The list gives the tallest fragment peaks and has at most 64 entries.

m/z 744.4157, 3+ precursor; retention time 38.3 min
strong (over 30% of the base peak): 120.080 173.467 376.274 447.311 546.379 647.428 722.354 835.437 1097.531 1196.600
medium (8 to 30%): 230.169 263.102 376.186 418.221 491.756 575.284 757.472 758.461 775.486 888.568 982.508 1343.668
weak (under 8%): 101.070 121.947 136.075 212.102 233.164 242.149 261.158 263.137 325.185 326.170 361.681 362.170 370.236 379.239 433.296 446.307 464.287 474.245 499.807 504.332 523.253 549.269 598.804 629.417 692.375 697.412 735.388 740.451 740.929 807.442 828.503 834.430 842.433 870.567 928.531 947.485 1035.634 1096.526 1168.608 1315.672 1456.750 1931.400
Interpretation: [TMT6plex]-DTEFLFDVFIQTVAK[TMT6plex] (confidence 0.99)
Modifications: a TMT 6/10/11-plex tag on the N-terminus and a TMT 6/10/11-plex tag on K15
Elemental formula: C100[13C]8H165N19[15N]2O29
Precursor mass error: -1.7 ppm
Explained intensity: 81%
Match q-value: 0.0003
Species: Chaetomium thermophilum
Precursor neutral mass: 2230.225 Da
Stretches of unproven order: D1-E3
Peak labels: 376.274 -> y1, 447.311 -> y2, 546.379 -> y3, 647.428 -> y4, 775.486 -> y5, 888.568 -> y6, 1035.634 -> y7, 575.284 -> b3, 722.354 -> b4, 835.437 -> b5, 982.508 -> b6, 1097.531 -> b7, 1196.600 -> b8, 1343.668 -> b9, 1456.750 -> b10, 629.417 -> y4-H2O, 757.472 -> y5-H2O, 758.461 -> y5-NH3, 379.239 -> y5-H2O++, 807.442 -> a5, 1168.608 -> a8, 1315.672 -> a9, 233.164 -> int. FL-CO, 242.149 -> int. IQ, 261.158 -> int. FL, 263.102 -> int. FD, 362.170 -> int. FDV, 376.186 -> int. LFD, 523.253 -> int. FLFD, 101.070 -> imm Q, 120.080 -> imm F, 230.169 -> whole tag

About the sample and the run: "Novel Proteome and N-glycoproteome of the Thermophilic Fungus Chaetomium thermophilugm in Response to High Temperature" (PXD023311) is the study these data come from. The sample is from Thermochaetoides thermophila. Proteins were subjected to digestion with trypsin. The mass spectrometer used was Q Exactive Plus, with HCD as the fragmentation method.